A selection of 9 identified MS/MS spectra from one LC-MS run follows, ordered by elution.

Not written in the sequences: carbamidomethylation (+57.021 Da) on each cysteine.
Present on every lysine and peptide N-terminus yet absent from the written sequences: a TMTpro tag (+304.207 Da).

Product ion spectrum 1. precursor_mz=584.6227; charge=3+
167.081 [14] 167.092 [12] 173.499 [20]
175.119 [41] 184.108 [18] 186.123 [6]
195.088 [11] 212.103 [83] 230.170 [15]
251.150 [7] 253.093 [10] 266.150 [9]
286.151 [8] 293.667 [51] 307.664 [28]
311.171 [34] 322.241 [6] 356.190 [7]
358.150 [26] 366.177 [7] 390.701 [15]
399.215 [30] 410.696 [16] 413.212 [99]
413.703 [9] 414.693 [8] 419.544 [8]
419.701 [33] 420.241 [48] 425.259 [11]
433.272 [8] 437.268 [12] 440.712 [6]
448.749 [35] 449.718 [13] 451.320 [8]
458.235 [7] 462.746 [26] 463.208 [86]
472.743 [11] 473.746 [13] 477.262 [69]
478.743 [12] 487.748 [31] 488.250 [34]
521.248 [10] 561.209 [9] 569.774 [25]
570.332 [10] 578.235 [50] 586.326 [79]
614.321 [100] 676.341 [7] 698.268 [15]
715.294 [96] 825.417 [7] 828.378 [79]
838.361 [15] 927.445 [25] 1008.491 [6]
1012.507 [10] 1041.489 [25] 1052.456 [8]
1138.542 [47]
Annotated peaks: 167.092 [internal-GH-28]; 175.119 [y1]; 184.108 [internal-PN-28]; 195.088 [internal-GH]; 212.103 [internal-PN]; 251.150 [internal-LH]; 253.093 [internal-HD]; 286.151 [y2-17]; 307.664 [b3^2]; 311.171 [internal-PNV]; 356.190 [b4^2]; 358.150 [y5^2]; 366.177 [internal-LHD]; 413.212 [b5^2]; 414.693 [y6^2]; 420.241 [b1]; 462.746 [b6^2]; 463.208 [y3]; 477.262 [b2]; 521.248 [y8^2]; 561.209 [y4-17]; 569.774 [y9^2]; 578.235 [y4]; 586.326 [a3]; 614.321 [b3]; 676.341 [internal-PNVLHD]; 698.268 [y5-17]; 715.294 [y5]; 825.417 [b5]; 828.378 [y6]; 927.445 [y7]; 1041.489 [y8]; 1138.542 [y9]
Suggested sequence: DGHPNVLHDCQR (prob. 99%)
PTMs: only the fixed ones
Theoretical neutral mass: 1750.8494 Da
Error: -1.8 ppm
Share of listed intensity explained: 72%

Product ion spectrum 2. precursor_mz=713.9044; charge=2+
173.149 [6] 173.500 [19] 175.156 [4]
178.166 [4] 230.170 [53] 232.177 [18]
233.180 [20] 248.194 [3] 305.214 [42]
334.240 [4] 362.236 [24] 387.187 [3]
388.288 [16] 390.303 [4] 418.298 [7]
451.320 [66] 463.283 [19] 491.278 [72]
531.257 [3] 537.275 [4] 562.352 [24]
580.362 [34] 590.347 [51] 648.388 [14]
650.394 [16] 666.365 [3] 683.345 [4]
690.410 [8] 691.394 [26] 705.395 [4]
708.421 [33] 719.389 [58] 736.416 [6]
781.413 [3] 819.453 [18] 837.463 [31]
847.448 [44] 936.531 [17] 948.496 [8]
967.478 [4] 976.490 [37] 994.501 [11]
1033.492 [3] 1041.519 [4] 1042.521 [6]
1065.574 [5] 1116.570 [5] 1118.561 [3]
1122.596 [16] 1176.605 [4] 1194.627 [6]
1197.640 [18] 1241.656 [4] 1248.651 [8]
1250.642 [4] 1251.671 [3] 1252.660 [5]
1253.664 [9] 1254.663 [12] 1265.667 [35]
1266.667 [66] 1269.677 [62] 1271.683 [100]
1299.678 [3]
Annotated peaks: 305.214 [cleaved tag]; 334.240 [a1]; 362.236 [b1]; 451.320 [y1]; 463.283 [a2]; 491.278 [b2]; 562.352 [a3]; 580.362 [y2]; 590.347 [b3]; 690.410 [y3-18]; 691.394 [y3-17]; 705.395 [prec-17^2]; 708.421 [y3]; 719.389 [b4]; 819.453 [y4-18]; 837.463 [y4]; 847.448 [b5]; 936.531 [y5]; 948.496 [a6]; 976.490 [b6]; 1065.574 [y6]
Suggested sequence: GEVEQEK (prob. 99%)
PTMs: only the fixed ones
Theoretical neutral mass: 1425.7961 Da
Error: -1.3 ppm
Share of listed intensity explained: 51%

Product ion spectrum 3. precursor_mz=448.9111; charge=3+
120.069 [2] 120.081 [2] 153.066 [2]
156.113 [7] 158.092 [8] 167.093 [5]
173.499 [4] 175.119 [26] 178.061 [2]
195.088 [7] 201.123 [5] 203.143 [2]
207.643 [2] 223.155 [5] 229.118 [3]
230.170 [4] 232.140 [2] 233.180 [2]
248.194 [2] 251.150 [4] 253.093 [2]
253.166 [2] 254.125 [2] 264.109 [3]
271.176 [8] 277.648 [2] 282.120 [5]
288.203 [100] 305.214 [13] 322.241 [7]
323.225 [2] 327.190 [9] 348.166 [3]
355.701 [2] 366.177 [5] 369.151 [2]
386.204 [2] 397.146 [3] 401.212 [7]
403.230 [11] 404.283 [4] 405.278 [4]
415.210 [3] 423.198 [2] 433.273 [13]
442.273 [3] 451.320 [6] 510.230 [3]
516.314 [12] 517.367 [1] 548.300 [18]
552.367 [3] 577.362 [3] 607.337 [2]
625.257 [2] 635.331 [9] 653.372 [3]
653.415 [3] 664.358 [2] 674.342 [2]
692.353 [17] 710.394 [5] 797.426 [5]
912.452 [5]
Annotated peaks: 158.092 [y1-17]; 167.093 [internal-GH-28]; 175.119 [y1]; 195.088 [internal-GH]; 201.123 [internal-LD-28]; 223.155 [internal-HL-28]; 229.118 [internal-LD]; 251.150 [internal-HL]; 264.109 [internal-SGH-18]; 271.176 [y2-17]; 282.120 [internal-SGH]; 288.203 [y2]; 305.214 [cleaved tag]; 327.190 [y5^2]; 355.701 [y6^2]; 366.177 [internal-HLD]; 386.204 [y3-17]; 397.146 [internal-DSGH]; 403.230 [y3]; 405.278 [a1]; 415.210 [b5^2]; 423.198 [internal-GHLD]; 433.273 [b1]; 516.314 [y4]; 548.300 [b2]; 607.337 [a3]; 635.331 [b3]; 653.372 [y5]; 664.358 [a4]; 674.342 [b4-18]; 692.353 [b4]; 710.394 [y6]; 797.426 [y7]; 912.452 [y8]
Suggested sequence: QDSGHLDLR (prob. 99%)
PTMs: only the fixed ones
Theoretical neutral mass: 1343.7118 Da
Error: -0.3 ppm
Share of listed intensity explained: 79%
Organism: Rattus norvegicus

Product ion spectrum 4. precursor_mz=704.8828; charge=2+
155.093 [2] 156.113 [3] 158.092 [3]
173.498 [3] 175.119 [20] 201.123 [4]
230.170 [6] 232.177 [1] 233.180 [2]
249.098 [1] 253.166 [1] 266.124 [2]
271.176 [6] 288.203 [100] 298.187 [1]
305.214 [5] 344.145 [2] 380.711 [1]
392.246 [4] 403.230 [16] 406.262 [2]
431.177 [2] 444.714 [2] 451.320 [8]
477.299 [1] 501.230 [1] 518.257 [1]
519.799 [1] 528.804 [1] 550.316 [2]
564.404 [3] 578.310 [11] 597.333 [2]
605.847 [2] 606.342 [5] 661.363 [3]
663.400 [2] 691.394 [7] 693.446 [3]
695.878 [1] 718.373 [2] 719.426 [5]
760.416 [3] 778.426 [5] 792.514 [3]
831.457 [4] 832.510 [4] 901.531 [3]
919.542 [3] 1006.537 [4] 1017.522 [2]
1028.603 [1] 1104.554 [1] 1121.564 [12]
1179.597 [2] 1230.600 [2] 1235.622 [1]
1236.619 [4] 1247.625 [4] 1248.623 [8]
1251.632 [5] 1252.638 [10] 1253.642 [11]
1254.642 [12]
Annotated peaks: 158.092 [y1-17]; 175.119 [y1]; 201.123 [internal-IS]; 271.176 [y2-17]; 288.203 [y2]; 305.214 [cleaved tag]; 344.145 [internal-IDD]; 392.246 [b1]; 403.230 [y3]; 431.177 [internal-SIDD]; 501.230 [y4-17]; 518.257 [y4]; 550.316 [a3]; 578.310 [b3]; 663.400 [a4]; 691.394 [b4]; 695.878 [prec-18^2]; 718.373 [y6]; 760.416 [b5-18]; 778.426 [b5]; 831.457 [y7]; 1006.537 [b7]; 1017.522 [y9]; 1121.564 [b8]
Suggested sequence: SGEISIDDIR (prob. 99%)
PTMs: only the fixed ones
Theoretical neutral mass: 1407.7530 Da
Error: -1.4 ppm
Share of listed intensity explained: 61%
Organism: Rattus norvegicus

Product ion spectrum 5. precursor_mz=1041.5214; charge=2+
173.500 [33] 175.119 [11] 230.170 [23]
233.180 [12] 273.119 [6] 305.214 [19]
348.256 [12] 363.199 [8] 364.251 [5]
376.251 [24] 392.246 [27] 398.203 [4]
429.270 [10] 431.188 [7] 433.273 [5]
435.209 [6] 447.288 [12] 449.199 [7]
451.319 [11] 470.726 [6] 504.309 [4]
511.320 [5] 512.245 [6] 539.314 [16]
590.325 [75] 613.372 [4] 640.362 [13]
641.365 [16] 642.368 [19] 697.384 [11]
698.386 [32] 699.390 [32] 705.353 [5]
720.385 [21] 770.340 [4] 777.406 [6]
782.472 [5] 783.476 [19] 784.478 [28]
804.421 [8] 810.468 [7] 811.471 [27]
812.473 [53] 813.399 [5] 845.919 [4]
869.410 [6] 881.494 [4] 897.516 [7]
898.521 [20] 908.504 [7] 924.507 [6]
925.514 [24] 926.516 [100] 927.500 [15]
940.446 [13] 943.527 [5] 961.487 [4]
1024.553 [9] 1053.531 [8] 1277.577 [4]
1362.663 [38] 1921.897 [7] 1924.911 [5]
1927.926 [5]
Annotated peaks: 175.119 [y1]; 305.214 [cleaved tag]; 348.256 [a1]; 363.199 [y3]; 376.251 [b1]; 447.288 [b2]; 504.309 [b3]; 590.325 [y6]; 705.353 [y7]; 720.385 [b5]; 777.406 [b6]; 804.421 [y8]; 1362.663 [y13]
Suggested sequence: AAGTDGPFQEVDGVASTR (prob. 99%)
PTMs: only the fixed ones
Theoretical neutral mass: 2081.0350 Da
Error: -3.2 ppm
Share of listed intensity explained: 25%

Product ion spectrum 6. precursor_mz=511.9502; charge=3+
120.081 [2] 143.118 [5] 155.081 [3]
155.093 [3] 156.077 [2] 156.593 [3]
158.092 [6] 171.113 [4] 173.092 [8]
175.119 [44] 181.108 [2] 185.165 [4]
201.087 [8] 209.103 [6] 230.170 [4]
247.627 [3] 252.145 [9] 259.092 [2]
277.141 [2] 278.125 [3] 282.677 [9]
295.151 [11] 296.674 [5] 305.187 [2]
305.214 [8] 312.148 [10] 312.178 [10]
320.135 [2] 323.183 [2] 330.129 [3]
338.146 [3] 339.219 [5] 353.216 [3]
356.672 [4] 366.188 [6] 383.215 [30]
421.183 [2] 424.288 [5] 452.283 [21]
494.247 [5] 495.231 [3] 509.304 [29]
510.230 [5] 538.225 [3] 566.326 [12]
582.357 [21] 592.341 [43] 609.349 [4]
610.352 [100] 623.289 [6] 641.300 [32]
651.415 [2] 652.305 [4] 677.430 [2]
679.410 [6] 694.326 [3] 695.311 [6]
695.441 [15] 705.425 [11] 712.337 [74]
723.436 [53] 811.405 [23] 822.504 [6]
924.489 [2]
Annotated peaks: 120.081 [Imm-F]; 143.118 [internal-VA-28]; 156.593 [y2^2]; 158.092 [y1-17]; 171.113 [internal-VA]; 173.092 [internal-AE-28]; 175.119 [y1]; 181.108 [internal-AH-28]; 201.087 [internal-AE]; 209.103 [internal-AH]; 247.627 [y4-18^2]; 259.092 [internal-EE]; 295.151 [y2-17]; 305.214 [cleaved tag]; 312.148 [y5-18^2]; 312.178 [y2]; 320.135 [internal-EAH-18]; 330.129 [internal-AEE]; 338.146 [internal-EAH]; 356.672 [y6^2]; 366.188 [y3-17]; 383.215 [y3]; 424.288 [a1]; 452.283 [b1]; 494.247 [y4-18]; 495.231 [y4-17]; 509.304 [b2]; 582.357 [a3]; 592.341 [b3-18]; 610.352 [b3]; 623.289 [y5-18]; 641.300 [y5]; 694.326 [y6-18]; 695.311 [y6-17]; 695.441 [a4]; 705.425 [b4-18]; 712.337 [y6]; 723.436 [b4]; 811.405 [y7]; 822.504 [b5]; 924.489 [y8]
Suggested sequence: FGTLVAEEAHR (prob. 99%)
PTMs: only the fixed ones
Theoretical neutral mass: 1532.8272 Da
Error: +1.0 ppm
Share of listed intensity explained: 87%
Organism: Rattus norvegicus

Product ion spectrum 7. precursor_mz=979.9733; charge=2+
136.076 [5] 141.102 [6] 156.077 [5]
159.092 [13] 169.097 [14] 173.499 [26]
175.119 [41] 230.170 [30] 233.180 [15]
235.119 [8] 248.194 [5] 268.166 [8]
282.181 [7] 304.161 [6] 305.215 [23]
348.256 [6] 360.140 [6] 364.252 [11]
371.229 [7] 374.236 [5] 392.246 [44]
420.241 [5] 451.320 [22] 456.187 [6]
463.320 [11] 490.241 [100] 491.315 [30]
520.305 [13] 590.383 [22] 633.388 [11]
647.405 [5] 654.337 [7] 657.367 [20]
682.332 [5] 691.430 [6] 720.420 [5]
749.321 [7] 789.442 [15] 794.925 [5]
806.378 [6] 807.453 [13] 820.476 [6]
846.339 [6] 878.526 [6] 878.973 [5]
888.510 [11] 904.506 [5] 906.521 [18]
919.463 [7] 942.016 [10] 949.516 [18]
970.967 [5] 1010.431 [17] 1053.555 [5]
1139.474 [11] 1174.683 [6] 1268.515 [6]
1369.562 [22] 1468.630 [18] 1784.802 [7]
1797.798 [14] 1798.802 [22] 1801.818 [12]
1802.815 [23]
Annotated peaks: 159.092 [Imm-W]; 175.119 [y1]; 304.161 [y2]; 305.215 [cleaved tag]; 360.140 [internal-TEE]; 364.252 [a1]; 392.246 [b1]; 463.320 [a2]; 490.241 [y3]; 491.315 [b2]; 590.383 [b3]; 691.430 [b4]; 749.321 [y6]; 820.476 [b5]; 846.339 [y7-17]; 949.516 [b6]; 970.967 [prec-18^2]; 1010.431 [y8]; 1139.474 [y9]; 1268.515 [y10]; 1369.562 [y11]; 1468.630 [y12]
Suggested sequence: SVVTEEFNGSDWER (prob. 99%)
PTMs: only the fixed ones
Theoretical neutral mass: 1957.9342 Da
Error: -1.1 ppm
Share of listed intensity explained: 50%
Organism: Rattus norvegicus

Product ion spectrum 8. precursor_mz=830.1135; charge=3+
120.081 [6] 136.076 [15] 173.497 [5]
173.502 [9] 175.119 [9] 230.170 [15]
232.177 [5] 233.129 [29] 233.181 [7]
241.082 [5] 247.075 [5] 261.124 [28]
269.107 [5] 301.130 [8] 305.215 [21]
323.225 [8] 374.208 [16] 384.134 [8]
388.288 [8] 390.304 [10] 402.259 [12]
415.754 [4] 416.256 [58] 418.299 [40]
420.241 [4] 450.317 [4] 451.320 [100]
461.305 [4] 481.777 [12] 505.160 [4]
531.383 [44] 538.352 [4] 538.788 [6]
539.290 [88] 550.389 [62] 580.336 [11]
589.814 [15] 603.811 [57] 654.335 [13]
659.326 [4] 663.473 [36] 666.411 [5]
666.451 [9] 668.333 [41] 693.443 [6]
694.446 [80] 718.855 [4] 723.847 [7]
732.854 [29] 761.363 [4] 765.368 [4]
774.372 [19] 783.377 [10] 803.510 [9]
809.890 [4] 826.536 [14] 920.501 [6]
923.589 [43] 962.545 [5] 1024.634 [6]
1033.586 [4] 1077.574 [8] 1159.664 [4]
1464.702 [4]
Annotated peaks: 136.076 [Imm-Y]; 233.129 [internal-PY-28]; 247.075 [internal-MD]; 261.124 [internal-PY]; 269.107 [internal-HM]; 301.130 [internal-YH]; 305.215 [cleaved tag]; 374.208 [internal-PYL]; 384.134 [internal-HMD]; 390.304 [a1]; 416.256 [b4^2]; 418.299 [b1]; 451.320 [y1]; 481.777 [b5^2]; 505.160 [internal-MDEE]; 531.383 [b2]; 539.290 [b6^2]; 550.389 [y2]; 603.811 [b7^2]; 659.326 [b8-18^2]; 663.473 [y3]; 666.451 [a3]; 668.333 [b8^2]; 694.446 [b3]; 723.847 [b9-18^2]; 732.854 [b9^2]; 774.372 [b10-18^2]; 783.377 [b10^2]; 826.536 [y4]; 923.589 [y5]; 962.545 [b5]; 1024.634 [y6]; 1077.574 [b6]; 1464.702 [b9]
Suggested sequence: IIYHMDEEETPYLVK (prob. 99%)
PTMs: only the fixed ones
Theoretical neutral mass: 2487.3216 Da
Error: -1.2 ppm
Share of listed intensity explained: 82%
Organism: Rattus norvegicus

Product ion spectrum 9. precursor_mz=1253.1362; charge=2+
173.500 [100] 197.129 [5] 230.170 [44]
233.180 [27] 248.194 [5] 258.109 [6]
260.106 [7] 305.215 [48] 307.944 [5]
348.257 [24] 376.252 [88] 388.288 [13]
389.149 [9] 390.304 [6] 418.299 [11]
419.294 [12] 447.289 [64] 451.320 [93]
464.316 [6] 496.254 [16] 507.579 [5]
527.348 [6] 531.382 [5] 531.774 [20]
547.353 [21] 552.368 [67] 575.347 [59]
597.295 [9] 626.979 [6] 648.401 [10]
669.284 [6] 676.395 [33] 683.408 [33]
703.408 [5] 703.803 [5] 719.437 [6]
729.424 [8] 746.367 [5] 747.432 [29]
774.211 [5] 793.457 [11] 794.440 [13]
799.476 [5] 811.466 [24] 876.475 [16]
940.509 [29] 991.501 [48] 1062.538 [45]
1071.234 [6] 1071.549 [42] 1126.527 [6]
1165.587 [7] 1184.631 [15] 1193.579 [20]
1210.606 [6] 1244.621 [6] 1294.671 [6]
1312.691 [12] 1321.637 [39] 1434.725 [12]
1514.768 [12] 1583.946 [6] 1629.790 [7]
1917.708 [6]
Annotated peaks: 258.109 [internal-EQ]; 260.106 [internal-MQ]; 305.215 [cleaved tag]; 348.257 [a1]; 376.252 [b1]; 389.149 [internal-MEQ]; 419.294 [a2]; 447.289 [b2]; 451.320 [y1]; 547.353 [a3]; 552.368 [y2]; 575.347 [b3]; 648.401 [a4]; 676.395 [b4]; 683.408 [y3]; 719.437 [a5]; 729.424 [b5-18]; 747.432 [b5]; 793.457 [y4-18]; 794.440 [y4-17]; 811.466 [y4]; 876.475 [b6]; 940.509 [y5]; 991.501 [b7]; 1062.538 [b8]; 1071.549 [y6]; 1165.587 [a9]; 1184.631 [y7]; 1193.579 [b9]; 1244.621 [prec-17^2]; 1294.671 [y8-18]; 1312.691 [y8]; 1321.637 [b10]; 1434.725 [b11]; 1514.768 [y10]; 1629.790 [y11]
Suggested sequence: AAQTAEDAMQIMEQMTK (prob. 99%)
PTMs: only the fixed ones
Theoretical neutral mass: 2504.2570 Da
Error: +0.3 ppm
Share of listed intensity explained: 74%

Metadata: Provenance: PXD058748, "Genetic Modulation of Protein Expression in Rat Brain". In terms of species, the sample is from Rattus norvegicus. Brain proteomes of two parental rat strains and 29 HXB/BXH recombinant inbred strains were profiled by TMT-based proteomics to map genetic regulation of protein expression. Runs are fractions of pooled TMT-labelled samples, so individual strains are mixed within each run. Whole brain lysed in urea, Lys-C and trypsin digestion, 11-plex or 16-plex TMT labelling, offline basic reversed-phase fractionation, acidic LC-MS/MS on Orbitrap Fusion. Experimental condition: material: whole brain. Peptides were produced with trypsin as the protease. Instrument: Orbitrap Fusion (fragmentation by HCD).